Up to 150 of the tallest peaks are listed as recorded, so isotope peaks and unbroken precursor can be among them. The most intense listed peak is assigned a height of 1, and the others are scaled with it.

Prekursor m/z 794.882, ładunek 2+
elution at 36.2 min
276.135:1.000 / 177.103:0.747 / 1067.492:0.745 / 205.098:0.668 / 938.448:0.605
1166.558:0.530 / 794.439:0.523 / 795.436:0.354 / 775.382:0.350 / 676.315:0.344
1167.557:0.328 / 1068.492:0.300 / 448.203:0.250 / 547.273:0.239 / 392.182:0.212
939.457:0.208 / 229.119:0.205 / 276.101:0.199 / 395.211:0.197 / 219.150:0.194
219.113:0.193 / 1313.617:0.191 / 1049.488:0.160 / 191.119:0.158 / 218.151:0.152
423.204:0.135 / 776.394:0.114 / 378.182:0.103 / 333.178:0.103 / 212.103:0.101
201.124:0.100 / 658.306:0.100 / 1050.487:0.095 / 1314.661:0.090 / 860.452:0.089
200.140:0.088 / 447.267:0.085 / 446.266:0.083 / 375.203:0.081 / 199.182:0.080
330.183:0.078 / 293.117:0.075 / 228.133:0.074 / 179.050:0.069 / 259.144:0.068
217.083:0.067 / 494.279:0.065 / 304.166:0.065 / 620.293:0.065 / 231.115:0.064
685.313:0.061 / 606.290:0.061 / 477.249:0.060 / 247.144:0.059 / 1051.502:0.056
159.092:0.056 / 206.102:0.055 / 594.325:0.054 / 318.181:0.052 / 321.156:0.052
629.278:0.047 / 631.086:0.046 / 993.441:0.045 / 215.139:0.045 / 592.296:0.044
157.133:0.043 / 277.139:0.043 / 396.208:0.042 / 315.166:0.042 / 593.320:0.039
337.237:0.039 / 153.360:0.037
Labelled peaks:
218.15 y2 +AK
333.18 y3 +D
448.20 y4 +D
547.27 y5 +V
676.32 y6 +E
775.38 y7 +V
938.45 y8 +Y
1067.49 y9 +E
1166.56 y10 +V
1313.62 y11 +F
205.10 b2 +GF
276.14 b3 +A
423.20 b4 +F
200.14 y2-H2O
201.12 y2-NH3
315.17 y3-H2O
658.31 y6-H2O
1049.49 y9-H2O
177.10 a2
395.21 a4
191.12 internal FA-CO
219.11 internal FA
219.15 internal FV-CO
229.12 internal VE
247.14 internal FV
318.18 internal AFV
392.18 internal VEY
206.10 b2 iso1
277.14 b3 iso1
939.46 y8 iso1
1050.49 y9-H2O iso1
1068.49 y9 iso1
1167.56 y10 iso1
Putative IDs:
1. GFAFVEYVEVDDAK | high, 99%
Intensity explained: 72%
Cleavages seen: 11 of 13
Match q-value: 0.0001
Observed mass: 1587.749 Da
Residues whose order the peaks leave open: G1-F2, A13-K14

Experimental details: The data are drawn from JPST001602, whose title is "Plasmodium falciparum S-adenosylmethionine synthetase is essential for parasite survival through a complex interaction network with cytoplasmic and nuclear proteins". Sample conditions: organism: Plasmodium falciparum; strain: NF54; extract: streptavidin pull-down of biotinylated proteins; method: nanoLC-MS/MS Orbitrap Exploris 480 DDA positive mode. Digestion enzyme: trypsin. Fragmentation by HCD.